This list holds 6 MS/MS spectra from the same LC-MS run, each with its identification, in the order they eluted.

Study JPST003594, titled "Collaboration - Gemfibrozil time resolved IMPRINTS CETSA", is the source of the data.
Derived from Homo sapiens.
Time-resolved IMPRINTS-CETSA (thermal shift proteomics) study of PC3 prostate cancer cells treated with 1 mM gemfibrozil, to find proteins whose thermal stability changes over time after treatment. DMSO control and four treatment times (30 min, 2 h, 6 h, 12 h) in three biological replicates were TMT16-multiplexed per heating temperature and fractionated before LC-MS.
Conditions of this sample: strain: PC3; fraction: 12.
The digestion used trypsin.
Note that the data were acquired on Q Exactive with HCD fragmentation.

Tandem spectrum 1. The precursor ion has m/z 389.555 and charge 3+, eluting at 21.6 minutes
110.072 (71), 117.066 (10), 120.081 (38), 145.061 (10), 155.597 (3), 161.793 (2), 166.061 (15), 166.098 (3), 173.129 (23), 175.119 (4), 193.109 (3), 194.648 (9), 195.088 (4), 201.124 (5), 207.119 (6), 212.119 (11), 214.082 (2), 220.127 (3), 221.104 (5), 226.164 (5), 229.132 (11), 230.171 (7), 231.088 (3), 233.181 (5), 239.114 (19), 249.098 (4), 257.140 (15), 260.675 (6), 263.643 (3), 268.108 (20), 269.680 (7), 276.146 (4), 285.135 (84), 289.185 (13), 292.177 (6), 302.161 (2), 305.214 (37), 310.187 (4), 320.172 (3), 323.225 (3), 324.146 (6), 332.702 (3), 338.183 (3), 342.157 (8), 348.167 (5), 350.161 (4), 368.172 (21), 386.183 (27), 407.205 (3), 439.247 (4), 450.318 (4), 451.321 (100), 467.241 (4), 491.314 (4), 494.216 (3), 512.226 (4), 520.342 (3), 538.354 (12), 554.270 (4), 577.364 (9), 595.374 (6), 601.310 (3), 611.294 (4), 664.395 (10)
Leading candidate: FHTVSGSK(tmtpro)
Chance of being right: 0.95
Lower-ranked matches: -
Ion assignments: 451.321 is y1, 226.164 is y1++, 538.354 is y2, 269.680 is y2++, 595.374 is y3, 285.135 is b2, 386.183 is b3, 520.342 is y2-H2O, 260.675 is y2-H2O++, 577.364 is y3-H2O, 289.185 is y3-H2O++, 664.395 is y4-H2O, 332.702 is y4-H2O++, 368.172 is b3-H2O, 467.241 is b4-H2O, 554.270 is b5-H2O, 611.294 is b6-H2O, 257.140 is a2, 117.066 is internal SG-CO, 145.061 is internal SG, 173.129 is internal TV-CO, 201.124 is internal TV, 221.104 is internal HT-H2O, 239.114 is internal HT, 320.172 is internal HTV-H2O, 338.183 is internal HTV, 110.072 is imm(H), 120.081 is imm(F), 305.214 is cleaved tag

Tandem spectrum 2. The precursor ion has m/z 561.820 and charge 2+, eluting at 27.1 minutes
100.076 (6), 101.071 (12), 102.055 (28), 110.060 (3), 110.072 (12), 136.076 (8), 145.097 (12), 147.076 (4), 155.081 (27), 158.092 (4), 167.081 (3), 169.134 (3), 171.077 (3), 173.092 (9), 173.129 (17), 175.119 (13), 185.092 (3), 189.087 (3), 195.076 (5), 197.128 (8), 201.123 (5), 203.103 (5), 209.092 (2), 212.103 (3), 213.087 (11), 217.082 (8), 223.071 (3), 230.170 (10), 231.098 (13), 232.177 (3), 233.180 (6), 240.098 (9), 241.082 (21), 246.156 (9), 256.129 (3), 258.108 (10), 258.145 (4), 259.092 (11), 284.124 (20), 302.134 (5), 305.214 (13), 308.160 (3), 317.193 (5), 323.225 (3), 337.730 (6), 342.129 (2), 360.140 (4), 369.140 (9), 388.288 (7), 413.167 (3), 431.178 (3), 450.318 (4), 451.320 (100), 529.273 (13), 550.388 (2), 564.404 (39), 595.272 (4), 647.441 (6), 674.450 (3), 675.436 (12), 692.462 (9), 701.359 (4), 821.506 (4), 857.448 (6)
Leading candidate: ATEEQLK(tmtpro)
Chance of being right: 0.98
Lower-ranked matches: -
Ion assignments: 451.320 is y1, 564.404 is y2, 692.462 is y3, 821.506 is y4, 173.092 is b2, 302.134 is b3, 431.178 is b4, 674.450 is y3-H2O, 675.436 is y3-NH3, 155.081 is b2-H2O, 284.124 is b3-H2O, 413.167 is b4-H2O, 145.097 is a2, 203.103 is internal TE-CO, 213.087 is internal TE-H2O, 231.098 is internal TE, 240.098 is internal EQ-H2O, 241.082 is internal EE-H2O, 258.108 is internal EQ, 259.092 is internal EE, 342.129 is internal TEE-H2O, 360.140 is internal TEE, 101.071 is imm(Q), 102.055 is imm(E), 305.214 is cleaved tag

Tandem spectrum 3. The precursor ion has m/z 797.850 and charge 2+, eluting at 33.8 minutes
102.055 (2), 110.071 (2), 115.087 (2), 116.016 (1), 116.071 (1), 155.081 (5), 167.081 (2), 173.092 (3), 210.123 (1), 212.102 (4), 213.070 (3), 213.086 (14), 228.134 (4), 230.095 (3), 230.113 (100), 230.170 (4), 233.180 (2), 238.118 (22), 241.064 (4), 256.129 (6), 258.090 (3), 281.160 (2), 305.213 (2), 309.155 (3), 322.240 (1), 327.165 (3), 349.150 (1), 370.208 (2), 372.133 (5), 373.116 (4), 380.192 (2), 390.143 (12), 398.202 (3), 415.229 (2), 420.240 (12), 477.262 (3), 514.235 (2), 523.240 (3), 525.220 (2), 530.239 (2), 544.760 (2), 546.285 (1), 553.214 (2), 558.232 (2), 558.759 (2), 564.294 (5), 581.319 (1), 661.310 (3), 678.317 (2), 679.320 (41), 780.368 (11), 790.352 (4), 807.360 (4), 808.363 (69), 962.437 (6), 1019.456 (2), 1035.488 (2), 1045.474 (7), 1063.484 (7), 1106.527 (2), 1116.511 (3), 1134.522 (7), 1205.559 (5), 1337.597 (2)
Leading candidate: (tmtpro)-DGSDEPGTAAC(cam)PN
Chance of being right: 0.99
Lower-ranked matches: -
Ion assignments: 230.113 is y2, 390.143 is y3, 420.240 is b1, 477.262 is b2, 564.294 is b3, 679.320 is b4, 808.363 is b5, 962.437 is b7, 1063.484 is b8, 1134.522 is b9, 1205.559 is b10, 212.102 is y2-H2O, 213.086 is y2-NH3, 372.133 is y3-H2O, 373.116 is y3-NH3, 546.285 is b3-H2O, 661.310 is b4-H2O, 790.352 is b5-H2O, 1045.474 is b8-H2O, 1116.511 is b9-H2O, 780.368 is a5, 1035.488 is a8, 1106.527 is a9, 155.081 is internal PG, 173.092 is internal TA, 230.095 is internal C(cam)P-CO, 238.118 is internal PGT-H2O, 256.129 is internal PGT, 258.090 is internal C(cam)P, 327.165 is internal PGTA, 398.202 is internal PGTAA, 558.232 is internal PGTAAC(cam), 102.055 is imm(E), 305.213 is cleaved tag

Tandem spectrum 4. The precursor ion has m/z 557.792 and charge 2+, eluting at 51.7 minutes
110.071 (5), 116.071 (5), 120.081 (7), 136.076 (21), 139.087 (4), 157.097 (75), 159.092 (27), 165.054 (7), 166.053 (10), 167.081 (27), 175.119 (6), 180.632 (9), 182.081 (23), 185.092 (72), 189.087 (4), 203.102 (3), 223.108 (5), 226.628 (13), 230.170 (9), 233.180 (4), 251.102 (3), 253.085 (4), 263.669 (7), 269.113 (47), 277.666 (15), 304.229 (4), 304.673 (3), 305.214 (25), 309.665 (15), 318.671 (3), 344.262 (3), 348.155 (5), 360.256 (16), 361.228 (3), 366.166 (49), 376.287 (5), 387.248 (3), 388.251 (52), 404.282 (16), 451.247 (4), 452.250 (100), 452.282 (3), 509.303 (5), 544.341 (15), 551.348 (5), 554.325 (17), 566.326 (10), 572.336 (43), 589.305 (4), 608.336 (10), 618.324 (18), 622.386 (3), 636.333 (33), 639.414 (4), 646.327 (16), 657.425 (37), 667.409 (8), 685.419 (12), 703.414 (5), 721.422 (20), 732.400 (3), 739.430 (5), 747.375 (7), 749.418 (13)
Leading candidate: (tmtpro)-M(ox)PSLPSY
Chance of being right: 0.99
Lower-ranked matches: -
Ion assignments: 182.081 is y1, 269.113 is y2, 366.166 is y3, 452.250 is b1, 636.333 is b3, 749.418 is b4, 251.102 is y2-H2O, 348.155 is y3-H2O, 572.336 is b3-CH4SO, 618.324 is b3-H2O, 685.419 is b4-CH4SO, 608.336 is a3, 721.422 is a4, 136.076 is imm(Y), 305.214 is cleaved tag

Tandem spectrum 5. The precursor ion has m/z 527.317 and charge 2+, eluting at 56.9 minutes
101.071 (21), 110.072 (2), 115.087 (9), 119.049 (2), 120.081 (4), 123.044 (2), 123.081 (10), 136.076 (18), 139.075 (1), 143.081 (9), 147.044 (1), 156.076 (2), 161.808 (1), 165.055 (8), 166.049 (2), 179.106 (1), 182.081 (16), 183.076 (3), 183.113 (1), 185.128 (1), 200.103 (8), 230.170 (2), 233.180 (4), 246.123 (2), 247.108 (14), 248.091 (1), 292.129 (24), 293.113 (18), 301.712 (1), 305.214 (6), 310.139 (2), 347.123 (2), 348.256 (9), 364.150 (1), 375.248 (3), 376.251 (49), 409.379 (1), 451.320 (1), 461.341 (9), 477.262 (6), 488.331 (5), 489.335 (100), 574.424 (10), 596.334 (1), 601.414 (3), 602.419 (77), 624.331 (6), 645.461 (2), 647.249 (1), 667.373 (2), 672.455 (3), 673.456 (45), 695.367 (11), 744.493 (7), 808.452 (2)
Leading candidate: (tmtpro)-ALIAAQY
Chance of being right: 0.99
Lower-ranked matches: -
Ion assignments: 182.081 is y1, 310.139 is y2, 376.251 is b1, 489.335 is b2, 602.419 is b3, 673.456 is b4, 744.493 is b5, 292.129 is y2-H2O, 293.113 is y2-NH3, 364.150 is y3-NH3, 348.256 is a1, 461.341 is a2, 574.424 is a3, 645.461 is a4, 115.087 is internal AA-CO, 143.081 is internal AA, 185.128 is internal IA, 200.103 is internal AQ, 101.071 is imm(Q), 136.076 is imm(Y), 305.214 is cleaved tag

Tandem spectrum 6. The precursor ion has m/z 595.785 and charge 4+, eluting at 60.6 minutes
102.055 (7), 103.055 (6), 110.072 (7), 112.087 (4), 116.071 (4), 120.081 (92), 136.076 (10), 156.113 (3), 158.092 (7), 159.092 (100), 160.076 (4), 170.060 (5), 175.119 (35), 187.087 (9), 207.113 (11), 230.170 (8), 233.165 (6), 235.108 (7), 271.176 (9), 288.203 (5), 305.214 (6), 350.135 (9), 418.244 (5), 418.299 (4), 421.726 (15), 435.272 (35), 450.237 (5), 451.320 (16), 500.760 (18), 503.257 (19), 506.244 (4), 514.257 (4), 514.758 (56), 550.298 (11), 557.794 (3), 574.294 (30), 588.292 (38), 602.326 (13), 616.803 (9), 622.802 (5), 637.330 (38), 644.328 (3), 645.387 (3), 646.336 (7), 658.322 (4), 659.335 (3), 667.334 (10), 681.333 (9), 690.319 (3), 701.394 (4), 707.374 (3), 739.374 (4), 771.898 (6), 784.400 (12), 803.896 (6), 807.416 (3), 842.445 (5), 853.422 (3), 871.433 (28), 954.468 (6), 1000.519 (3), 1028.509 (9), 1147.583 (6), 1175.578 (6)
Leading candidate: (tmtpro)-RHEDGEFWM(ox)SFSDFLR isolated at M+1
Chance of being right: 0.98
Lower-ranked matches: -
Ion assignments: 175.119 is y1, 288.203 is y2, 435.272 is y3, 550.298 is y4, 637.330 is y5, 784.400 is y6, 871.433 is y7, 842.445 is b4, 421.726 is b4++, 450.237 is b5++, 1028.509 is b6, 514.758 is b6++, 1175.578 is b7, 588.292 is b7++, 681.333 is b8++, 158.092 is y1-NH3, 271.176 is y2-NH3, 418.244 is y3-NH3, 853.422 is y7-H2O, 954.468 is y8-CH4SO, 506.244 is b6-NH3++, 1000.519 is a6, 1147.583 is a7, 207.113 is internal SF-CO, 235.108 is internal SF, 350.135 is internal FSD, 102.055 is imm(E), 110.072 is imm(H), 112.087 is imm(R-NH3), 120.081 is imm(F), 159.092 is imm(W), 305.214 is cleaved tag